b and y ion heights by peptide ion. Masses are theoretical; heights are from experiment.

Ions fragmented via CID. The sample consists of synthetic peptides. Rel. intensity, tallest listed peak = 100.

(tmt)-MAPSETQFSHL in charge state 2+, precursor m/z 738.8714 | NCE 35
269.161  9.0 <y2>
356.193  7.0 <y3>
361.211  6.0 <b1>
366.687  1.0 <y6++>
431.209  2.0 <y7++>
432.248  16.0 <b2>
474.725  2.0 <y8++>
503.261  7.0 <y4>
529.301  3.0 <b3>
558.770  5.0 <y10++>
616.333  8.0 <b4>
631.320  4.0 <y5>
673.324  100.0 <b10++>
732.367  8.0 <y6>
745.375  12.0 <b5>
846.423  7.0 <b6>
861.410  5.0 <y7>
974.481  18.0 <b7>
1045.495  13.0 <y9>
1116.532  4.0 <y10>
1121.550  22.0 <b8>
1208.582  38.0 <b9>

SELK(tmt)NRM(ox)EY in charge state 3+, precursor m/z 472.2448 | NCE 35
182.081  13.0 <y1>
217.082  21.0 <b2>
311.124  2.0 <y2>
330.166  8.0 <b3>
344.216  12.0 <b4++>
364.655  2.0 <y5++>
401.237  4.0 <b5++>
458.159  17.0 <y3>
479.288  9.0 <b6++>
543.284  20.0 <y6++>
552.805  19.0 <b7++>
599.826  50.0 <y7++>
614.260  5.0 <y4>
617.327  100.0 <b8++>
664.348  3.0 <y8++>
728.303  16.0 <y5>

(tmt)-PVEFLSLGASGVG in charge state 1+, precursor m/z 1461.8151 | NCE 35
426.291  3.0 <b2>
555.334  29.0 <b3>
702.402  35.0 <b4>
815.486  60.0 <b5>
902.518  61.0 <b6>
1015.603  35.0 <b7>
1072.624  58.0 <b8>
1143.661  74.0 <b9>
1230.693  42.0 <b10>
1287.715  30.0 <b11>
1386.783  100.0 <b12>

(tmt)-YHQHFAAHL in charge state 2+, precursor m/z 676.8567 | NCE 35
269.161  16.0 <y2>
279.655  2.0 <y5++>
340.198  7.0 <y3>
393.234  4.0 <b1>
398.209  4.0 <b4++>
411.235  7.0 <y4>
412.214  2.0 <y7++>
471.743  8.0 <b5++>
507.261  22.0 <b6++>
530.292  6.0 <b2>
542.780  45.0 <b7++>
558.303  9.0 <y5>
611.309  100.0 <b8++>
658.351  12.0 <b3>
695.362  5.0 <y6>
795.410  13.0 <b4>
823.421  2.0 <y7>
942.478  17.0 <b5>
960.480  4.0 <y8>
1013.515  20.0 <b6>
1084.553  43.0 <b7>

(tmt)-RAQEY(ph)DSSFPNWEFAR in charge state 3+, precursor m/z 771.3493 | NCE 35
229.158  4.0 <b2++>
293.187  5.0 <b3++>
354.677  2.0 <y5++>
357.708  3.0 <b4++>
386.271  6.0 <b1>
393.224  11.0 <y3>
411.698  3.0 <y6++>
457.308  5.0 <b2>
460.225  12.0 <y7++>
479.223  8.0 <b5++>
522.267  10.0 <y4>
533.759  8.0 <y8++>
536.737  60.0 <b6++>
577.275  7.0 <y9++>
580.253  16.0 <b7++>
585.367  10.0 <b3>
620.791  8.0 <y10++>
623.769  19.0 <b8++>
678.304  5.0 <y11++>
697.303  39.0 <b9++>
708.346  21.0 <y5>
714.410  15.0 <b4>
799.819  3.0 <y12++>
802.851  10.0 <b11++>
822.389  11.0 <y6>
864.341  2.0 <y13++>
895.891  4.0 <b12++>
919.442  100.0 <y7>
928.370  6.0 <y14++>
957.439  2.0 <b5>
960.412  16.0 <b13++>
963.888  6.0 <y15++>
1033.946  7.0 <b14++>
1066.510  13.0 <y8>
1069.465  15.0 <b15++>
1072.466  3.0 <b6>
1153.542  8.0 <y9>
1159.498  3.0 <b7>
1240.575  16.0 <y10>
1246.530  1.0 <b8>
1355.601  2.0 <y11>
1393.599  8.0 <b9>
1598.631  2.0 <y12>

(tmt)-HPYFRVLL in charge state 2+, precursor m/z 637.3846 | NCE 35
367.229  33.0 <b1>
464.282  3.0 <b2>
465.761  18.0 <b5++>
500.355  2.0 <y4>
515.295  15.0 <b6++>
571.837  35.0 <b7++>
627.345  6.0 <b3>
647.424  2.0 <y5>
774.414  2.0 <b4>
810.487  2.0 <y6>
907.540  100.0 <y7>
930.515  1.0 <b5>

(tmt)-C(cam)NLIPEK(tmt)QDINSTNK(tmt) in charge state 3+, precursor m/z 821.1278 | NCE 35
376.276  8.0 <y1>
390.201  7.0 <b1>
490.319  6.0 <y2>
504.244  10.0 <b2>
574.809  1.0 <y8++>
591.366  7.0 <y3>
617.328  41.0 <b3>
657.386  12.0 <b7++>
678.398  13.0 <y4>
721.416  11.0 <b8++>
730.412  77.0 <b4>
753.438  38.0 <y9++>
778.929  100.0 <b9++>
792.441  22.0 <y5>
827.465  9.0 <b5>
835.471  9.0 <b10++>
866.486  77.0 <y11++>
892.492  19.0 <b11++>
905.525  56.0 <y6>
923.028  14.0 <y12++>
936.008  7.0 <b12++>
956.507  13.0 <b6>
979.570  10.0 <y13++>
986.532  5.0 <b13++>
1020.552  10.0 <y7>
1036.591  11.0 <y14++>
1043.554  15.0 <b14++>
1148.611  4.0 <y8>
1313.765  2.0 <b7>
1556.851  2.0 <b9>
1731.964  3.0 <y11>

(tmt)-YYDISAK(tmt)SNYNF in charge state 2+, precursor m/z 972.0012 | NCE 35
393.234  10.0 <b1>
556.297  8.0 <b2>
636.843  2.0 <y9++>
650.371  17.0 <b7++>
671.324  100.0 <b3>
693.887  8.0 <b8++>
750.909  33.0 <b9++>
784.408  13.0 <b4>
832.440  31.0 <b10++>
871.440  10.0 <b5>
889.462  34.0 <b11++>
942.477  4.0 <b6>
1001.525  11.0 <y6>
1072.562  10.0 <y7>
1159.594  24.0 <y8>
1272.679  58.0 <y9>
1299.735  5.0 <b7>
1386.767  3.0 <b8>
1387.706  11.0 <y10>
1500.810  1.0 <b9>
1550.769  13.0 <y11>

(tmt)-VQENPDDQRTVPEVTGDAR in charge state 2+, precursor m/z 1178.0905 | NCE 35
457.297  2.0 <b2>
586.340  8.0 <b3>
618.321  2.0 <y6>
664.849  4.0 <y12++>
700.383  11.0 <b4>
797.435  2.0 <b5>
844.416  6.0 <y8>
885.424  4.0 <y16++>
912.462  34.0 <b6>
918.968  1.0 <b14++>
943.484  1.0 <y9>
969.492  2.0 <b15++>
1013.975  4.0 <y18++>
1027.489  100.0 <b7>
1044.532  6.0 <y10>
1055.516  11.0 <b17++>
1091.035  6.0 <b18++>
1155.548  16.0 <b8>
1311.649  26.0 <b9>
1328.692  54.0 <y12>
1412.697  2.0 <b10>
1443.719  28.0 <y13>
1511.765  6.0 <b11>
1655.798  2.0 <y15>
1737.860  7.0 <b13>
1769.841  5.0 <y16>